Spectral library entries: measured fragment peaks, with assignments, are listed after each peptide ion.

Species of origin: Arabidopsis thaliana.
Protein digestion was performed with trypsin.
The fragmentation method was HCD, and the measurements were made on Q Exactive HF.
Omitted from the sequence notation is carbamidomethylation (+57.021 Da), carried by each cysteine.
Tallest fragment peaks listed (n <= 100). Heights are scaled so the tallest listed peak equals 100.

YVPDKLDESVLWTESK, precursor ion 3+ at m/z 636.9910
119.049 | 1
129.102 | 11 <y1-18>
130.065 | 2
136.076 | 66 <imm(Y)>
136.085 | 1
147.113 | 3 <y1>
159.092 | 3 <imm(W)>
185.092 | 2 <internal PD-28>
190.123 | 3
213.087 | 3 <internal PD>
216.135 | 2 <y2-18>
226.119 | 1
234.145 | 13 <y2>
235.144 | 100 <a2>
244.129 | 3 <internal DK>
263.139 | 21 <b2>
300.170 | 2 <internal LW>
301.967 | 2
323.172 | 2
341.182 | 10 <internal PDK>
345.178 | 4 <y3-18>
363.187 | 4 <y3>
382.203 | 2 <y6(2+)>
428.725 | 2
436.253 | 4
446.224 | 1 <y4-18>
454.267 | 9 <internal PDKL>
464.235 | 15 <y4>
569.294 | 6 <internal PDKLD>
573.267 | 2
632.307 | 2 <y5-18>
650.315 | 18 <y5>
698.336 | 5 <internal PDKLDE>
717.879 | 5 <y12(2+)>
718.371 | 3
763.399 | 15 <y6>
767.364 | 2
775.393 | 2 <y13(2+)>
785.366 | 5
814.910 | 3 <y14-18(2+)>
823.918 | 33 <y14(2+)>
862.468 | 3 <y7>
866.426 | 2
884.436 | 6
949.495 | 5 <y8>
997.515 | 4
1078.538 | 4 <y9>
1183.615 | 3
1193.570 | 9 <y10>
1306.655 | 6 <y11>
Estimated confidence: 99%

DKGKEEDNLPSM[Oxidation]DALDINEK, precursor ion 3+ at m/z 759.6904
120.081 | 2
129.102 | 18 <y1-18>
130.087 | 2 <y1-17>
147.113 | 9 <y1>
157.097 | 3 <internal PS-28>
173.130 | 2
175.119 | 2
185.092 | 10 <internal PS>
185.164 | 14
186.124 | 2 <internal KG>
200.140 | 2 <internal NL-28>
201.124 | 2
209.091 | 3
213.160 | 13
226.119 | 8 <b2-18>
228.134 | 10 <internal NL>
230.077 | 4 <internal DN>
235.094 | 2
240.134 | 3
243.134 | 4
244.130 | 4 <b2>
258.145 | 3 <y2-18>
263.071 | 2 <internal M[Oxidation]D>
276.157 | 3 <y2>
302.076 | 10
314.118 | 2
332.145 | 13
342.203 | 2 <internal LDI>
343.161 | 19 <internal DNL>
373.176 | 2 <y3-17>
390.199 | 15 <y3>
428.252 | 3
429.248 | 4 <b4>
447.161 | 10
450.194 | 10 <b8-17(2+)>
458.705 | 11 <b8(2+)>
472.201 | 2 <internal EDNL>
492.736 | 4
497.728 | 4
501.247 | 32
503.284 | 17 <y4>
504.278 | 2
506.737 | 11 <b9-17(2+)>
507.723 | 2
515.247 | 11 <b9(2+)>
518.193 | 2 <internal PSM[Oxidation]DA>
531.534 | 2
532.748 | 4 <y9(2+)>
540.278 | 2 <b5-18>
541.266 | 2 <b5-17>
549.777 | 3
550.271 | 2
558.289 | 2 <b5>
561.305 | 20
563.771 | 3 <b10(2+)>
584.293 | 2
592.791 | 13 <y11-64(2+)>
607.299 | 2 <b11(2+)>
615.785 | 3 <y11-18(2+)>
616.280 | 3 <y11-17(2+)>
618.309 | 18 <y5>
624.792 | 100 <y11(2+)>
624.911 | 2
631.267 | 3
648.338 | 7
650.327 | 2
681.329 | 7 <y12(2+)>
687.330 | 3 <b6>
731.397 | 18 <y6>
738.319 | 6 <b13(2+)>
738.690 | 3
739.331 | 2
746.302 | 8
754.025 | 8 <parent-17(3+)>
754.687 | 3
769.344 | 3
786.362 | 4
802.450 | 14
887.886 | 3 <b16(2+)>
916.397 | 17 <b8>
917.458 | 24 <y8>
932.485 | 2
994.453 | 2
1001.500 | 6
1011.475 | 7 <b9-18>
1012.471 | 11 <b9-17>
1017.461 | 3 <y18(2+)>
1029.486 | 60 <b9>
1047.511 | 7
1062.496 | 9
1064.491 | 11 <y9>
1151.542 | 14 <y10>
1176.564 | 4
1184.571 | 15
1185.591 | 3
1186.601 | 6
1248.574 | 37 <y11>
1305.592 | 9
2266.958 | 3
Estimated confidence: 99%

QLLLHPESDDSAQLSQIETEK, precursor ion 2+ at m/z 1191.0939
110.072 | 13 <imm(H)>
122.345 | 1
129.102 | 2 <y1-18>
131.393 | 3
131.449 | 2
132.395 | 2
147.112 | 3 <y1>
175.119 | 2
197.416 | 1
197.527 | 2
214.155 | 3 <a2>
223.157 | 2
235.117 | 2 <internal HP>
242.150 | 11 <b2>
258.145 | 2 <y2-18>
266.123 | 1
268.447 | 1
276.158 | 2 <y2>
301.938 | 3
301.980 | 6
327.238 | 2 <a3>
337.221 | 2 <b3-18>
338.206 | 2 <b3-17>
355.235 | 19 <b3>
361.200 | 2
364.235 | 2 <internal LLH>
377.201 | 20 <y3>
450.306 | 5 <b4-18>
468.318 | 8 <b4>
488.235 | 2 <y4-18>
492.294 | 2
505.319 | 2
506.245 | 19 <y4>
543.330 | 1
559.370 | 5
560.356 | 14
577.382 | 14 <a5>
587.365 | 8 <b5-18>
588.353 | 26 <b5-17>
589.349 | 5
605.377 | 41 <b5>
619.331 | 11 <y5>
747.386 | 6 <y6>
834.418 | 11 <y7>
888.916 | 2 <y16(2+)>
889.405 | 2
947.513 | 5 <y8>
948.446 | 3 <y17-18(2+)>
957.442 | 6 <y17(2+)>
1013.974 | 3 <y18(2+)>
1033.520 | 2 <b9>
1070.527 | 2 <y19(2+)>
1075.548 | 3 <y9>
1131.526 | 3 <b10-17>
1148.545 | 3 <b10>
1173.565 | 12
1182.115 | 27
1182.587 | 100 <parent-17(2+)>
1184.053 | 2
1233.623 | 9 <y11>
1234.643 | 2
1271.594 | 2
1347.635 | 3
1348.637 | 9 <y12>
1417.637 | 1 <b13-17>
1434.694 | 2 <b13>
1503.709 | 1
1506.709 | 2
1507.707 | 2
1530.741 | 2 <b14-17>
1548.779 | 2
1550.726 | 3 <y14>
1634.801 | 2 <b15>
1759.801 | 2 <y16-17>
1763.843 | 2
1776.821 | 45 <y16>
1777.800 | 27
1875.921 | 2 <b17>
1913.859 | 5 <y17>
1987.988 | 1 <b18-17>
2268.201 | 2
2356.854 | 1
Estimated confidence: 99%

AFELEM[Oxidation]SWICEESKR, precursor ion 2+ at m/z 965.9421
107.386 | 7
120.081 | 28 <imm(F)>
129.102 | 7
130.065 | 7
143.082 | 8
147.113 | 10
159.092 | 21 <imm(W)>
175.087 | 49
175.105 | 6
175.119 | 54 <y1>
191.118 | 54 <a2>
215.139 | 9 <internal EL-28>
219.113 | 73 <b2>
235.073 | 17 <internal M[Oxidation]S>
243.135 | 8 <internal EL>
255.150 | 8
262.087 | 8
272.176 | 62
277.086 | 6 <internal EM[Oxidation]>
277.117 | 9 <internal FE>
288.173 | 6
300.171 | 26
301.977 | 39
314.172 | 6
318.110 | 26
335.151 | 20
348.156 | 100 <b3>
355.161 | 6
365.187 | 8
390.249 | 35 <y3>
401.168 | 9
404.230 | 6
429.216 | 9
434.168 | 9
461.240 | 23 <b4>
462.164 | 29
466.188 | 35
477.191 | 7
478.272 | 10
512.297 | 31
519.296 | 17 <y4>
529.242 | 6
547.253 | 22
557.239 | 10
575.248 | 18
590.283 | 19 <b5>
629.260 | 26
648.333 | 18 <y5>
671.302 | 6 <y10(2+)>
672.340 | 10
673.323 | 6 <b6-64>
700.343 | 8
729.286 | 6
731.342 | 6
735.826 | 21 <y11(2+)>
737.323 | 7 <b6>
757.313 | 51
760.357 | 9 <b7-64>
791.344 | 6 <y6-17>
792.364 | 26 <y12(2+)>
808.360 | 83 <y6>
818.397 | 7
824.359 | 7 <b7>
824.896 | 7
837.460 | 10
848.382 | 7 <y13-17(2+)>
856.883 | 7 <y13(2+)>
857.389 | 11 <y13(2+) iso1>
870.401 | 10
921.450 | 59 <y7>
930.439 | 6
932.446 | 16
933.941 | 50 <parent-64(2+)>
941.433 | 26
948.490 | 11
956.940 | 18 <parent-18(2+)>
1010.451 | 6
1019.504 | 68
1056.453 | 19
1069.569 | 9
1105.472 | 12
1107.521 | 49 <y8>
1133.556 | 51
1134.536 | 7
1146.583 | 6
1168.620 | 7
1184.529 | 18
1194.559 | 59 <y9>
1232.624 | 30
1277.593 | 33 <y10-64>
1300.574 | 6
1341.604 | 27 <y10>
1356.571 | 76
1388.705 | 7
1406.655 | 17
1469.658 | 10
1470.647 | 37 <y11>
1503.742 | 8
1583.740 | 6 <y12>
1632.774 | 8
Estimated confidence: 99%

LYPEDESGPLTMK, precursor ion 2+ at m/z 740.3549
104.053 | 1 <imm(M)>
110.072 | 1
120.081 | 11
129.102 | 6 <y1-18>
130.086 | 2 <y1-17>
136.076 | 28 <imm(Y)>
147.113 | 8 <y1>
157.133 | 2
164.799 | 1
171.113 | 1
175.119 | 2
185.129 | 2
193.097 | 1
199.108 | 12 <internal PE-28>
199.182 | 1
201.124 | 1
204.134 | 2
213.086 | 1
226.118 | 2
227.103 | 21 <internal PE>
227.176 | 2
249.160 | 38 <a2>
256.165 | 2
262.118 | 2
277.155 | 9 <b2>
278.153 | 8 <y2>
302.079 | 6
342.129 | 11 <internal PED>
379.200 | 5 <y3>
401.210 | 1
404.211 | 1
432.690 | 1
471.171 | 6 <internal PEDE>
558.208 | 1 <internal PEDES>
588.298 | 1
589.333 | 5 <y5>
593.277 | 7 <y11-18(2+)>
602.282 | 100 <y11(2+)>
646.361 | 8 <y6>
683.810 | 3 <y12(2+)>
733.388 | 10 <y7>
737.339 | 1
755.834 | 1
832.375 | 1
862.435 | 7 <y8>
881.435 | 1
908.406 | 1
926.408 | 2
977.460 | 23 <y9>
979.480 | 4
981.467 | 2
1059.540 | 5
1106.500 | 12 <y10>
1203.555 | 34 <y11>
Estimated confidence: 99%